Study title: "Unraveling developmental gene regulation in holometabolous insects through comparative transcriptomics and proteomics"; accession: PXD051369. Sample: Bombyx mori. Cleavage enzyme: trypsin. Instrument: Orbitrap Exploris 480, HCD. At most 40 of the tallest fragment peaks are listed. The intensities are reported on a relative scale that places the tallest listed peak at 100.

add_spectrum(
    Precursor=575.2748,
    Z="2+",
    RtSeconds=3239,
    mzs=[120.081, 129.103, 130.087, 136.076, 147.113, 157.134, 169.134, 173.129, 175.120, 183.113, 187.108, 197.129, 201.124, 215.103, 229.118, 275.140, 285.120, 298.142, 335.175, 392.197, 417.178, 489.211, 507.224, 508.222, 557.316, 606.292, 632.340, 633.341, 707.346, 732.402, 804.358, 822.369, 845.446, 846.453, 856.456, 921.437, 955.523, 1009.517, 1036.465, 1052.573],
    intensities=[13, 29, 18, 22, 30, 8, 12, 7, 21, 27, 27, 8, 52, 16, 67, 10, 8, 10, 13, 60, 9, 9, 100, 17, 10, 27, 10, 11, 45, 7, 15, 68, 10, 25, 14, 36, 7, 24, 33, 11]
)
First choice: LDVDTVN(deam)GGMK, near certain
Modified residues: deamidation on N7; Precursor error: -2.9 ppm; Explained intensity: 67%; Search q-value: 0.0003; Measured neutral mass: 1148.535 Da
Assigned peaks: y5 (507.22) | y8 (822.37) | b2 (229.12) | y4 (392.20) | a2 (201.12) | y7 (707.35) | y9 (921.44) | y10 (1036.47) | y1 (147.11) | y1-18 (129.10) | y6 (606.29) | int(DV-28) (187.11) | y1-17 (130.09) | int(DV) (215.10) | y8-18 (804.36) | y3 (335.18)